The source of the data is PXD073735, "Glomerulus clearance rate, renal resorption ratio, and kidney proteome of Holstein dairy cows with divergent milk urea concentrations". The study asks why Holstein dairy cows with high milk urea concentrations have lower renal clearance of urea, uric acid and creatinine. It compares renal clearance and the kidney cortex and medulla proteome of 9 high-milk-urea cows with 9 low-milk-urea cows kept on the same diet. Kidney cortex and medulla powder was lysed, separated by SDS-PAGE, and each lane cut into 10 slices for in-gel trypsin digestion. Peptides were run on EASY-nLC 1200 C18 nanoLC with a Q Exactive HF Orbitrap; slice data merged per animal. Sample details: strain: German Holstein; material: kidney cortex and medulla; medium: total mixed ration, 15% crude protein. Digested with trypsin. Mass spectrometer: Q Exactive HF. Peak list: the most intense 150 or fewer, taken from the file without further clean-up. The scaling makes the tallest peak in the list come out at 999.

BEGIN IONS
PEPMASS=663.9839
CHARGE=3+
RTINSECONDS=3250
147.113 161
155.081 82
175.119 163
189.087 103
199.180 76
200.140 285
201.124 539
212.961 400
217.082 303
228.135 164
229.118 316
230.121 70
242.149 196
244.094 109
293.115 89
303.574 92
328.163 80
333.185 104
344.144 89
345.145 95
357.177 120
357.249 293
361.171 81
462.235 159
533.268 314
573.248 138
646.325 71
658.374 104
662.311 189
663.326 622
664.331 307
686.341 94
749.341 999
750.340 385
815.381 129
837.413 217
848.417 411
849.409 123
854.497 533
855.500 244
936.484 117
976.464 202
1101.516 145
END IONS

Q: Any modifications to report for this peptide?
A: No.

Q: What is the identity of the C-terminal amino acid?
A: Arginine (R)

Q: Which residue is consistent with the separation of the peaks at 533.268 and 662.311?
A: The spacing of 129.043 matches glutamate (E), whose residue mass is 129.043.

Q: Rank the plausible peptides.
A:
  SELQDIEAQQVSEAESAR - 99%

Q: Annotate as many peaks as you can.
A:
175.119	y1 +R
333.185	y3 +SA
462.235	y4 +E
533.268	y5 +A
662.311	y6 +E
749.341	y7 +S
848.417	y8 +V
976.464	y9 +Q
217.082	b2 +SE
573.248	b5 +LQD
686.341	b6 +I
815.381	b7 +E
189.087	a2
200.140	internal-QV-CO
201.124	internal-DI-CO
228.135	internal-QV
229.118	internal-DI
242.149	internal-LQ
244.094	internal-QD
328.163	internal-AQQ
357.177	internal-LQD
230.121	internal-DI+i
750.340	y7+i